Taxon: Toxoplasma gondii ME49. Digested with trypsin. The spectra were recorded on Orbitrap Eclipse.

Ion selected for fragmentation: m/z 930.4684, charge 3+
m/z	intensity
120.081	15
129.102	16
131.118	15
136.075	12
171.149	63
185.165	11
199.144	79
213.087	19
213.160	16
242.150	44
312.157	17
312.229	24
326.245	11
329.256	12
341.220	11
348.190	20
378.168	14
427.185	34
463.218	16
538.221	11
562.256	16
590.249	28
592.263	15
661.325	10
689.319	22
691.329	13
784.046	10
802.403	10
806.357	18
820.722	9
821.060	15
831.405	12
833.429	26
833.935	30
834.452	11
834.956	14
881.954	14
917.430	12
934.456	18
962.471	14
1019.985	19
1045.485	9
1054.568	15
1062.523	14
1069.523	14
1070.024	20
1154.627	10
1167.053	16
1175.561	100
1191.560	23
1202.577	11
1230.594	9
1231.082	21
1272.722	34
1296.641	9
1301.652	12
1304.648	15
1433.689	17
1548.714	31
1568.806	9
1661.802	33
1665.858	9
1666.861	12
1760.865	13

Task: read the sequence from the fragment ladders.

Precursor record: m/z 930.4684 | charge 3+ | neutral mass 2788.383 Da.

The y ions, taken from the C-terminus, build up from water plus a proton (19.018):
y? 348.190: +329.172 = unidentified residues
y? 463.218: +115.028 = D
y? 592.263: +129.045 = E
y? 691.329: +99.066 = V
y? 806.357: +115.028 = D
y? 934.456: +128.099 = K
y? 1062.523: +128.067 = Q
y? 1191.560: +129.037 = E
y? 1304.648: +113.088 = L/I
y? 1433.689: +129.041 = E
y? 1548.714: +115.025 = D
y? 1661.802: +113.088 = L/I
y? 1760.865: +99.063 = V
Spacing between the final y ion and MH+: 1028.53 = unidentified residues

b series, reading in from the N-terminus, initial value a proton (1.007):
b2 199.144: +198.137 = maybe V + V
b3 312.229: +113.085 = L/I

The complement of y 1760.865 lies 717.30 from b 312.229: unidentified residues

Together the steps give {198.137}L{717.30}VLDELEQKDVED{329.172}, with each open stretch written as its mass. I and L are not distinguished.

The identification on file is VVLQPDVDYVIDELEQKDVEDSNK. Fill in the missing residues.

198.137: VV, 198.137 by calculation
717.30: QPDVDY, 717.297 by calculation
329.172: SNK, 329.170 by calculation
Whole peptide: calculated 2788.365 Da, measured 2788.383.

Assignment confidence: good, 90%
Assignments: 129.102 (y1-18) | 136.075 (immonium Y) | 171.149 (a2) | 185.165 (internal VL-28) | 199.144 (b2) | 213.087 (internal PD) | 213.160 (internal VL) | 242.150 (internal LQ) | 312.157 (internal PDV) | 312.229 (b3) | 341.220 (internal VLQ) | 348.190 (y3) | 378.168 (internal VDY) | 427.185 (internal PDVD) | 463.218 (y4) | 590.249 (internal PDVDY) | 592.263 (y5) | 689.319 (internal PDVDYV) | 691.329 (y6) | 806.357 (y7) | 831.405 (y14(2+)) | 917.430 (y8-17) | 934.456 (y8) | 962.471 (y16(2+)) | 1019.985 (y17(2+)) | 1045.485 (y9-17) | 1062.523 (y9) | 1069.523 (y18(2+)) | 1070.024 (y18(2+) iso1) | 1167.053 (y20-17(2+)) | 1175.561 (y20(2+)) | 1191.560 (y10) | 1230.594 (y21-18(2+)) | 1231.082 (y21-17(2+)) | 1304.648 (y11) | 1433.689 (y12) | 1548.714 (y13) | 1661.802 (y14) | 1760.865 (y15)